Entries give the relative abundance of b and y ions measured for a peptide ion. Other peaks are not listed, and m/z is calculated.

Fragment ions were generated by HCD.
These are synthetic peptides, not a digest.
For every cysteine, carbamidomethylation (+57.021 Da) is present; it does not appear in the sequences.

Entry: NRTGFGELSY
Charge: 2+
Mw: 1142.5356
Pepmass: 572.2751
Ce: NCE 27
data:
  182.081: 0.70  # y1
  269.113: 1.00  # y2
  271.151: 0.07  # b2
  317.159: 0.01  # b6++
  372.199: 0.02  # b3
  381.680: 0.13  # b7++
  382.197: 0.09  # y3
  429.220: 0.06  # b4
  438.222: 0.10  # b8++
  481.738: 0.21  # b9++
  576.289: 0.11  # b5
  633.310: 0.09  # b6
  762.353: 0.85  # b7
  875.437: 0.63  # b8
  962.469: 0.28  # b9

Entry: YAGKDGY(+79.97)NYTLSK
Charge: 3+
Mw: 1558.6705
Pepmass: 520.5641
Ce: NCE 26
data:
  147.113: 0.03  # y1
  234.145: 0.09  # y2
  235.108: 0.14  # b2
  347.229: 0.05  # y3
  418.155: 0.01  # b7++
  448.277: 0.09  # y4
  475.176: 0.01  # b8++
  607.232: 0.01  # b10++
  611.340: 0.05  # y5
  634.782: 0.04  # y10++
  663.292: 1.00  # y11++
  698.811: 0.96  # y12++
  725.383: 0.04  # y6
  835.302: 0.01  # b7
  949.345: 0.02  # b8
  1025.434: 0.04  # y8
  1140.461: 0.06  # y9

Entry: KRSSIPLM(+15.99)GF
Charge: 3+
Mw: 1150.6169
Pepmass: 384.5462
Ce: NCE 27
data:
  166.086: 0.77  # y1
  223.108: 0.51  # y2
  230.137: 0.01  # b4++
  286.679: 0.09  # b5++
  335.206: 0.31  # b6++
  370.143: 0.06  # y3
  391.748: 1.00  # b7++
  459.267: 0.04  # b4
  465.266: 0.25  # b8++
  493.776: 0.23  # b9++
  572.352: 0.36  # b5
  580.280: 0.06  # y5
  669.404: 0.04  # b6
  782.488: 0.17  # b7

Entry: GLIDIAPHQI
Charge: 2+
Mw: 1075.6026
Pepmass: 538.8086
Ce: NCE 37
data:
  132.102: 0.07  # y1
  171.113: 0.42  # b2
  260.160: 0.18  # y2
  284.197: 0.06  # b3
  397.219: 0.72  # y3
  399.224: 0.17  # b4
  494.272: 1.00  # y4
  565.309: 0.25  # y5
  678.393: 0.13  # y6
  793.420: 0.28  # y7
  906.504: 0.05  # y8

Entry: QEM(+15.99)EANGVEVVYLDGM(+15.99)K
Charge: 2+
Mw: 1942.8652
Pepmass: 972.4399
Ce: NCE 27
data:
  147.113: 0.04  # y1
  258.108: 0.16  # b2
  294.148: 0.04  # y2
  351.170: 0.49  # y3
  405.144: 0.14  # b3
  466.197: 0.49  # y4
  534.186: 0.13  # b4
  579.281: 0.51  # y5
  605.224: 0.17  # b5
  742.344: 1.00  # y6
  841.412: 0.63  # y7
  843.889: 0.06  # y15++
  940.481: 0.55  # y8
  1069.523: 0.83  # y9
  1168.592: 0.20  # y10
  1202.536: 0.14  # b11
  1225.613: 0.62  # y11
  1339.656: 0.65  # y12
  1410.693: 0.35  # y13
  1539.736: 0.16  # y14
  1686.771: 0.08  # y15